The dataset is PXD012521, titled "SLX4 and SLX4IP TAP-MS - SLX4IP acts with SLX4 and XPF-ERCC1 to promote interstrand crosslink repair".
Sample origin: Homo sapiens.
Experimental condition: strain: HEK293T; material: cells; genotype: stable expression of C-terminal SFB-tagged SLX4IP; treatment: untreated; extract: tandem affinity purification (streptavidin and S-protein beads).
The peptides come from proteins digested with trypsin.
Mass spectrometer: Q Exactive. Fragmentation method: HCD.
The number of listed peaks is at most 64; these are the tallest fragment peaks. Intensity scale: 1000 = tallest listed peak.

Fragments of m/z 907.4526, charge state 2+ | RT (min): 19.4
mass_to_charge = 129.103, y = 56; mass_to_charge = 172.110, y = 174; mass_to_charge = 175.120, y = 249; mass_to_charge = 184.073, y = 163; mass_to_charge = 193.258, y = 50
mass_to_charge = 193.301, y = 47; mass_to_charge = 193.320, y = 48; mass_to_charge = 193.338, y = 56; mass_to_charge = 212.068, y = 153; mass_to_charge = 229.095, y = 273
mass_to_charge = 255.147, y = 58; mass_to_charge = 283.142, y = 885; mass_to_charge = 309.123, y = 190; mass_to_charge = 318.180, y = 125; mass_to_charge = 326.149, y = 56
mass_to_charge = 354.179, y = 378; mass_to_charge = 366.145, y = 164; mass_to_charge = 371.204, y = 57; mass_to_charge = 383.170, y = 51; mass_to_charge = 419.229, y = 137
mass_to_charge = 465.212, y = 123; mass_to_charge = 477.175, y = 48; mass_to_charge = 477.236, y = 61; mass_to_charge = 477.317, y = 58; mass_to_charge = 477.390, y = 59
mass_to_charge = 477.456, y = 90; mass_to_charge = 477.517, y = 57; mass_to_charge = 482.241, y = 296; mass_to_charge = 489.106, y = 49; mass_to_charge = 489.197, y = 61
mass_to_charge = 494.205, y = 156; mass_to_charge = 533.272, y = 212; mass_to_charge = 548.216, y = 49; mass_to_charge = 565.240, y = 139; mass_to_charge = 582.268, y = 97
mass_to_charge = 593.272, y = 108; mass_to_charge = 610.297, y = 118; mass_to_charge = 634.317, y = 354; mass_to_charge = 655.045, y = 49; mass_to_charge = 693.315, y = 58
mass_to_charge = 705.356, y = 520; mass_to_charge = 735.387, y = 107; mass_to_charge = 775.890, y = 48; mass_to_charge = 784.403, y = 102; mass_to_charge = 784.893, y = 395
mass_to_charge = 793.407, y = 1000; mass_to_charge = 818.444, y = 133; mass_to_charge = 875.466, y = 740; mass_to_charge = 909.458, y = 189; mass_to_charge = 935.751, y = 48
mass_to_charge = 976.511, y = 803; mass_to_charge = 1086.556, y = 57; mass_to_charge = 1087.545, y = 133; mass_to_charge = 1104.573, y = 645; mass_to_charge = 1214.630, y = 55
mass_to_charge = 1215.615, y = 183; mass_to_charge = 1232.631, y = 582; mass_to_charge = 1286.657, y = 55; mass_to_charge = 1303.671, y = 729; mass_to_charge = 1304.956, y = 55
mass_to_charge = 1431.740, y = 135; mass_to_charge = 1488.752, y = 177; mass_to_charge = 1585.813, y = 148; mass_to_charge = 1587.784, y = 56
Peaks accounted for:
175.120 → y1 +R
318.180 → y2 +E(+14.02)
419.229 → y3 +T
533.272 → y4 +N
634.317 → y5 +T
705.356 → y6 +A
818.444 → y7 +L
875.466 → y8 +G
976.511 → y9 +T
1104.573 → y10 +Q
1232.631 → y11 +Q
1303.671 → y12 +A
1431.740 → y13 +Q
1488.752 → y14 +G
1585.813 → y15 +P
793.407 → y15^2
229.095 → b2 +NN
326.149 → b3 +P
383.170 → b4 +G
582.268 → b6 +QA
1086.556 → y10-H2O
1087.545 → y10-NH3
1214.630 → y11-H2O
1215.615 → y11-NH3
784.403 → y15-H2O^2
784.893 → y15-NH3^2
212.068 → b2-NH3
309.123 → b3-NH3
366.145 → b4-NH3
494.205 → b5-NH3
565.240 → b6-NH3
283.142 → int PGQ
354.179 → int PGQA
482.241 → int PGQAQ
610.297 → int PGQAQQ
Putative peptide: NNPGQAQQTGLATNTE(+14.02)R - probable
Modifications: methylation on E16
Calculated mass: 1812.8715 Da
Share of listed intensity explained: 83%
Backbone bonds with an ion: 15 of 16
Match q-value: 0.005
Protein match: Protein SLX4IP (SLX4IP, Q5VYV7)
Protein positions: 373-389
Species: Homo sapiens
Precursor neutral mass: 1812.891 Da
Stretches of unproven order: none